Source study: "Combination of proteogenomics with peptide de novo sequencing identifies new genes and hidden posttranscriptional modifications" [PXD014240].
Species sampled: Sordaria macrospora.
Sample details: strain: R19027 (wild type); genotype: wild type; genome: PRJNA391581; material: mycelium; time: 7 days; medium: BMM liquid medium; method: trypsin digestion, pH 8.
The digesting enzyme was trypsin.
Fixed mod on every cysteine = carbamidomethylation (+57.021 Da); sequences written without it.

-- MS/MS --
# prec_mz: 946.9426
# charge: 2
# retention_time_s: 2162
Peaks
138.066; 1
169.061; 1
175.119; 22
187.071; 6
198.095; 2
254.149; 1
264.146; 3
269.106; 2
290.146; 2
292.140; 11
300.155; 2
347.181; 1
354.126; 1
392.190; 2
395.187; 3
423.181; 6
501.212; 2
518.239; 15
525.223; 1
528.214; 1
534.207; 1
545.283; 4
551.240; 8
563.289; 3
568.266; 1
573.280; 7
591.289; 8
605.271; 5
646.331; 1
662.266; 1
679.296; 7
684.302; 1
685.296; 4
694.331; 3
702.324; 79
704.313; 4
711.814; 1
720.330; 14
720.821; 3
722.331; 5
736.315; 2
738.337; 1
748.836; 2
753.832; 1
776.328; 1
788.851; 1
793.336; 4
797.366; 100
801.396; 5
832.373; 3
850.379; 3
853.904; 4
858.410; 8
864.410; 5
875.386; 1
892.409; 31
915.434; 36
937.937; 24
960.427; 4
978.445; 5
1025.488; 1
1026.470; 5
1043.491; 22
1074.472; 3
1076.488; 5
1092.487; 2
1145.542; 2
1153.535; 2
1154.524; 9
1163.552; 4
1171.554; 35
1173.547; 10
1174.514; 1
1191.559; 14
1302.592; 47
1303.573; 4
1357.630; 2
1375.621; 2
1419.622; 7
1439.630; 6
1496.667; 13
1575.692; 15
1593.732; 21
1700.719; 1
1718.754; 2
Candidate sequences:
1) EGIPGHMQQGGVPSPMDR	99%
Modified residues: none | Elemental formula: C78H125N25O26S2 | Error: +2.0 ppm | Intensity explained: 83% | Backbone bonds with an ion: 15 of 17 | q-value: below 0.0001 | Protein's organism: Sordaria macrospora | Measured neutral mass: 1891.871 Da | Stretches of unproven order: E1-G2, P15-M16
Peak labels: [(169.061, "b2-18"), (175.119, "y1"), (187.071, "b2"), (254.149, "internal-GVP"), (269.106, "internal-HM"), (290.146, "y2"), (292.140, "internal-PGH"), (300.155, "b3"), (423.181, "internal-PGHM"), (501.212, "y4-17"), (518.239, "y4"), (525.223, "internal-HMQQ"), (528.214, "internal-PSPMD"), (551.240, "internal-PGHMQ"), (563.289, "a6"), (573.280, "b6-18"), (591.289, "b6"), (605.271, "y5"), (679.296, "internal-PGHMQQ"), (685.296, "y6-17"), (694.331, "a7"), (702.324, "y6"), (704.313, "b7-18"), (711.814, "y13-17^2"), (720.330, "y13^2"), (722.331, "b7"), (748.836, "y14^2"), (788.851, "y15-17^2"), (797.366, "y15^2"), (801.396, "y7"), (832.373, "b8-18"), (850.379, "b8"), (853.904, "y16^2"), (858.410, "y8"), (915.434, "y9"), (937.937, "precursor-18^2"), (960.427, "b9-18"), (978.445, "b9"), (1025.488, "y10-18"), (1026.470, "y10-17"), (1043.491, "y10"), (1074.472, "b11-18"), (1092.487, "b11"), (1153.535, "y11-18"), (1154.524, "y11-17"), (1171.554, "y11"), (1173.547, "b12-18"), (1191.559, "b12"), (1302.592, "y12"), (1357.630, "b14-18"), (1496.667, "y14"), (1593.732, "y15"), (1718.754, "b17")]